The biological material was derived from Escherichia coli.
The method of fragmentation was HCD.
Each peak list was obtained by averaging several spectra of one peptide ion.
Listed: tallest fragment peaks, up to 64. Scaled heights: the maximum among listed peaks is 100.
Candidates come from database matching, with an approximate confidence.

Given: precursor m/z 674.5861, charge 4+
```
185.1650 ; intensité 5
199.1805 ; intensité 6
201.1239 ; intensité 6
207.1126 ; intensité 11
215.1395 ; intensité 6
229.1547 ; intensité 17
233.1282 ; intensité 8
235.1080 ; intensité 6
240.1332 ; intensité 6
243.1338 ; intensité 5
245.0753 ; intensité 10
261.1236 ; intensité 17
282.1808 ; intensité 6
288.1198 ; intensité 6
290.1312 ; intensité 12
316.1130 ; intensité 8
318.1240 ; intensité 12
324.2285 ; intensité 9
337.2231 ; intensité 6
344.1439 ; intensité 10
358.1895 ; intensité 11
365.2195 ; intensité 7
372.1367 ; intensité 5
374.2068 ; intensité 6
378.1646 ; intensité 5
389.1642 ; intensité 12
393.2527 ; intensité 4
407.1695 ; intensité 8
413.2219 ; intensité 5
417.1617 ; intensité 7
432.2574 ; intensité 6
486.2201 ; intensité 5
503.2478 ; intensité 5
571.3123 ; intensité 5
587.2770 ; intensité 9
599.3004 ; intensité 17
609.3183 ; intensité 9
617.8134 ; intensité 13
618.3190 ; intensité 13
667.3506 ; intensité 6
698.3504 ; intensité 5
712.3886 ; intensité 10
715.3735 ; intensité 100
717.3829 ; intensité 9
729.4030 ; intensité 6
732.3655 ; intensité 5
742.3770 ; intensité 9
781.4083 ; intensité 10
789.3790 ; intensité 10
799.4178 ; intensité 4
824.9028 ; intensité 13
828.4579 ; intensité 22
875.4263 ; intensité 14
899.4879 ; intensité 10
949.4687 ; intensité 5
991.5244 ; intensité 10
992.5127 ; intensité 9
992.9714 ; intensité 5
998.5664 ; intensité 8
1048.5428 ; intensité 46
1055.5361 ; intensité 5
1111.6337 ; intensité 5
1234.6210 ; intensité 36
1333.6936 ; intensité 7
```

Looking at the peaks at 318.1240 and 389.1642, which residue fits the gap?
The spacing comes out at 71.0402. That corresponds to alanine (A), residue mass 71.0371.

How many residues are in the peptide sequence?
It contains 23 residues.

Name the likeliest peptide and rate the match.
WMAPILSFTADEVWGYLPGEREK
Match confidence: 99%

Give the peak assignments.
201.1239 int(LS), 207.1126 int(SF-28), 235.1080 int(SF), 245.0753 int(DE), 282.1808 int(API), 288.1198 int(TAD), 290.1312 a2, 316.1130 int(ADE), 318.1240 b2, 324.2285 int(PIL), 344.1439 int(DEV), 358.1895 y6^2, 374.2068 int(YLP), 389.1642 b3, 407.1695 int(WGY), 413.2219 int(MAPI), 417.1617 int(TADE), 432.2574 y3, 486.2201 b4, 571.3123 a5, 599.3004 b5, 617.8134 y10^2, 618.3190 y5, 667.3506 y11^2, 698.3504 y6-17, 712.3886 b6, 715.3735 y6, 781.4083 b7-18, 789.3790 y13^2, 799.4178 b7, 824.9028 y14^2, 828.4579 y7, 875.4263 y15^2, 991.5244 y8, 992.5127 y8+i, 1048.5428 y9, 1234.6210 y10, 1333.6936 y11

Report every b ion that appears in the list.
b2, b3, b4, b5, b6 and b7.